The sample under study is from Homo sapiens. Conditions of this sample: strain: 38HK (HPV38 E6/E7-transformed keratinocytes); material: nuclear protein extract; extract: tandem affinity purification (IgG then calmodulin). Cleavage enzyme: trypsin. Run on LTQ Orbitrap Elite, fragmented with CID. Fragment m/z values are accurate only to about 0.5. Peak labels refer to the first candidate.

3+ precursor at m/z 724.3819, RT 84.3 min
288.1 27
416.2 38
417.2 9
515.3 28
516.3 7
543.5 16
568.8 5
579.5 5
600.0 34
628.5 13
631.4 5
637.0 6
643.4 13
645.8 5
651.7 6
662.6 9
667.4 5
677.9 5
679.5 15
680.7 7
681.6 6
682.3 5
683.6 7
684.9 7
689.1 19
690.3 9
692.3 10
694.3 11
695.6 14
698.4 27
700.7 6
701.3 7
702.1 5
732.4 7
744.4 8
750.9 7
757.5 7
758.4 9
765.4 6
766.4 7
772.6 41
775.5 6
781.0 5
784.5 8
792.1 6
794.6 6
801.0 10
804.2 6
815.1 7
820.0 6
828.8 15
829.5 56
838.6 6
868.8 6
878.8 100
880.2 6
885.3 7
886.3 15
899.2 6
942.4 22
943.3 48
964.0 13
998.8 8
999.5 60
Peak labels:
ion	m/z
y2	288.1
y3	416.2
y4	515.3
y5	628.5
y6	757.5
y7	886.3
y10(2+)	579.5
y11(2+)	637.0
b9(2+)	543.5
b10(2+)	600.0
b11(2+)	643.4
b13(2+)	772.6
b14(2+)	828.8
b15(2+)	878.8
b16(2+)	942.4
y3 13C	417.2
y4 13C	516.3
Putative IDs:
1) (+57.02)-RQLEESVDALSEELVQLR [tentative]
Precursor neutral mass: 2170.124 Da